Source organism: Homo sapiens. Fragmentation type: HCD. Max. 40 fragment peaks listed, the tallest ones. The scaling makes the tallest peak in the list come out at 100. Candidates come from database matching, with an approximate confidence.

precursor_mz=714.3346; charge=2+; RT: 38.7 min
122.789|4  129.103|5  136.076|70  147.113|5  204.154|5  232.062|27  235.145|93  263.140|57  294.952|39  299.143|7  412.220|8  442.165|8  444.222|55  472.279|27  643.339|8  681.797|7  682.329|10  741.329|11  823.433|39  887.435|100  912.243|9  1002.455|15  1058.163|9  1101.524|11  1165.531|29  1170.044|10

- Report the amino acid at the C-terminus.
  Lysine [K].

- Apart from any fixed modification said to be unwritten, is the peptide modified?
  Yes. Modification(s): oxidation on M6.

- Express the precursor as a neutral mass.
  It comes to 1426.655 Da, via (m/z − 1.00728) × 2.

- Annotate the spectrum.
  129.10,y1-H2O
136.08,imm. Y
147.11,y1
235.15,a2
263.14,b2
412.22,y8-CH4SO++
442.17,internal-YYD
444.22,y8++
472.28,y4
643.34,y6
682.33,precursor-CH4SO++
823.43,y8-CH4SO
887.44,y8
1002.46,y9
1101.52,y10-CH4SO
1165.53,y10

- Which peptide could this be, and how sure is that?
  VYYDPM(+15.99)GNPLDK, 99%